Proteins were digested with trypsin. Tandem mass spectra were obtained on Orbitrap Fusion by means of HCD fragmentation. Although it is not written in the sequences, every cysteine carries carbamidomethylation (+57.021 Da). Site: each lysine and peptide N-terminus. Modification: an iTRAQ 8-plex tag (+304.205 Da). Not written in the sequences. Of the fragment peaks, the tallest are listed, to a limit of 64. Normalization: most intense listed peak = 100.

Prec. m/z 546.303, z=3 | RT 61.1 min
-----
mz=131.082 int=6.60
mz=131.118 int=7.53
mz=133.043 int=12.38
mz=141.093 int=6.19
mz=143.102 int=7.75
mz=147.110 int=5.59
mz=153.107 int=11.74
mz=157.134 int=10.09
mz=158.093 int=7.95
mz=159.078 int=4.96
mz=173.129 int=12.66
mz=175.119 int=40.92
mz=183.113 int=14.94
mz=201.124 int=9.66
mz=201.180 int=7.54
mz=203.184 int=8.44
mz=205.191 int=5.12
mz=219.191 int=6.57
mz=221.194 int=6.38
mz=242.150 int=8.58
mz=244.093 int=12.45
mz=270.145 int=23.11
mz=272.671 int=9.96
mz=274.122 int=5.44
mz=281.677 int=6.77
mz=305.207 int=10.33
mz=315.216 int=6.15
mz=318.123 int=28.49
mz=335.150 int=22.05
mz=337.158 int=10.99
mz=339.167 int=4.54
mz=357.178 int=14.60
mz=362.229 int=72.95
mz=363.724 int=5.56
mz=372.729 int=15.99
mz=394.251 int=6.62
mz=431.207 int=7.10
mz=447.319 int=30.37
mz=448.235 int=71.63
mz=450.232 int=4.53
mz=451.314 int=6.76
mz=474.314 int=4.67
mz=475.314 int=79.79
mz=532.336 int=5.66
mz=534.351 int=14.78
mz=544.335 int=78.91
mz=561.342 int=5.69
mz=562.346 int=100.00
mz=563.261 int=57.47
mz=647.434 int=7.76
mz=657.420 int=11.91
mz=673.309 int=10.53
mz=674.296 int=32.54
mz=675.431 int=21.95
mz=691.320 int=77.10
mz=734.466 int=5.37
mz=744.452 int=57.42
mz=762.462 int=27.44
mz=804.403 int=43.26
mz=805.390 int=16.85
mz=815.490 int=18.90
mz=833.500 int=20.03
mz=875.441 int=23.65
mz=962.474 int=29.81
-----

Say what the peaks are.
175.119: y1
335.150: y2
448.235: y3
563.261: y4
691.320: y5
804.403: y6
875.441: y7
962.474: y8
362.229: b1
475.314: b2
562.346: b3
675.431: b4
762.462: b5
833.500: b6
158.093: y1-NH3
318.123: y2-NH3
431.207: y3-NH3
673.309: y5-H2O
674.296: y5-NH3
337.158: y5-H2O^2
544.335: b3-H2O
657.420: b4-H2O
744.452: b5-H2O
815.490: b6-H2O
447.319: a2
534.351: a3
131.082: internal SA-CO
159.078: internal SA
173.129: internal LS-CO
183.113: internal LS-H2O
201.124: internal LS
242.150: internal LQ
244.093: internal QD
274.122: internal LC
357.178: internal LQD
133.043: imm. C(cam)

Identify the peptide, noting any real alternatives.
  GLSLSALQDLCR | 0.99

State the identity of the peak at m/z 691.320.
Peak at m/z 691.320, assigned y5: the last 5 residues (QDLCR), charge 1+.

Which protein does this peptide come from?
Troponin I, cardiac muscle (TNNI1, A0A8D0PVN4), residues 176 to 187.

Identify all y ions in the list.
y1, y2, y3, y4, y5, y6, y7 and y8.

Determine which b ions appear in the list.
b1, b2, b3, b4, b5 and b6.